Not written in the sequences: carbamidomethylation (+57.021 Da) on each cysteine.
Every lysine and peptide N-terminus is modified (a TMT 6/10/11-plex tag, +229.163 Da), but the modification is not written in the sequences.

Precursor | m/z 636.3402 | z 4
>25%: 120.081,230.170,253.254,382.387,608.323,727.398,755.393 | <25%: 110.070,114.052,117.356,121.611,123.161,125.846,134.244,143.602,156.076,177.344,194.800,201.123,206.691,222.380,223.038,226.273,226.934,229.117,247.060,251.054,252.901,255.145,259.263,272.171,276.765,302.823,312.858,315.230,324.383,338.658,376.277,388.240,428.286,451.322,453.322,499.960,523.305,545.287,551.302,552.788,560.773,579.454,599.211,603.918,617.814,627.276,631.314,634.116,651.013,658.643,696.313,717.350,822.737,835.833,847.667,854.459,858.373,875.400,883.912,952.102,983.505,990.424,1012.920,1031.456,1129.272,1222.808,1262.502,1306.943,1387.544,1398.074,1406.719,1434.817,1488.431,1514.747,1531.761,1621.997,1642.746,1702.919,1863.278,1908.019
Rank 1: GTYGFVEVIKDNSEICPR - 99%
Modified residues: only the fixed ones; Formula: C107[13C]8H182N26[15N]2O34S; Theoretical neutral mass: 2541.3303 Da; Precursor mass error: +0.5 ppm; Intensity explained: 42%; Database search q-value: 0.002; Organism: Mytilus galloprovincialis; Observed mass: 2541.332 Da; Stretches of unproven order: G1-T2, V8-K10, N12-E14, I15-C16, P17-R18
Identified fragments: 608.323 is b4, 755.393 is b5, 120.081 is imm F, 727.398 is a5, 230.170 is intact tag, 551.302 is b3, 983.505 is b7, 523.305 is a3, 875.400 is y7, 990.424 is y8, 854.459 is b6, 272.171 is y2, 858.373 is y7-NH3, 388.240 is b2, 255.145 is y2-NH3, 545.287 is y4

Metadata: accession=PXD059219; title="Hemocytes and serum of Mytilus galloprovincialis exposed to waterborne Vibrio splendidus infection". The biological material was derived from Mytilus galloprovincialis. Digestion: trypsin. Measurements were performed with LTQ Orbitrap Elite as the instrument.